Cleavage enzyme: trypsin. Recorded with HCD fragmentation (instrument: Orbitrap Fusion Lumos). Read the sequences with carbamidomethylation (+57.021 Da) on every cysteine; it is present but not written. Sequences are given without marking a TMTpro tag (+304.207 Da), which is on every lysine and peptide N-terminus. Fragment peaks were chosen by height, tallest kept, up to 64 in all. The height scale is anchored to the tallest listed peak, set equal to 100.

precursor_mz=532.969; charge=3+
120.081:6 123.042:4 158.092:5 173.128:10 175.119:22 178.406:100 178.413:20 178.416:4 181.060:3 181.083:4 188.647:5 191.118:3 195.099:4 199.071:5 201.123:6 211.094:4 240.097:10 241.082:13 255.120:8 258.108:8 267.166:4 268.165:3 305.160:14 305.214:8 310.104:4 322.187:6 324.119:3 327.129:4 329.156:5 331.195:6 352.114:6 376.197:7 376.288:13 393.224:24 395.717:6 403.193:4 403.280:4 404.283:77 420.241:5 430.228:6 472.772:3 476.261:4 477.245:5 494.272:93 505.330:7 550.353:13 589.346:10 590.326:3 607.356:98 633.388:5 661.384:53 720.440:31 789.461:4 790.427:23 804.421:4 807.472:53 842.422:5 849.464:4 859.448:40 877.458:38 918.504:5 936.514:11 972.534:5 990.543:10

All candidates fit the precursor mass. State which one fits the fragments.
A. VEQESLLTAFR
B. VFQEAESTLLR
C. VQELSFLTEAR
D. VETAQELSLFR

VEQESLLTAFR, choice A.

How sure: very high, 99%
Annotation: imm F at 120.081; y1-17 at 158.092; int(SL-28) at 173.128; y1 at 175.119; int(SL) at 201.123; int(EQ-18) at 240.097; int(EQ) at 258.108; y2-17 at 305.160; cleaved tag at 305.214; y2 at 322.187; y3-17 at 376.197; a1 at 376.288; y3 at 393.224; b1 at 404.283; y4-18 at 476.261; y4-17 at 477.245; y4 at 494.272; a2 at 505.330; y5-18 at 589.346; y5-17 at 590.326; y5 at 607.356; a3 at 633.388; b3 at 661.384; y6 at 720.440; y7-18 at 789.461; b4 at 790.427; y7 at 807.472; a5 at 849.464; b5-18 at 859.448; b5 at 877.458; y8-18 at 918.504; y8 at 936.514; b6-18 at 972.534; b6 at 990.543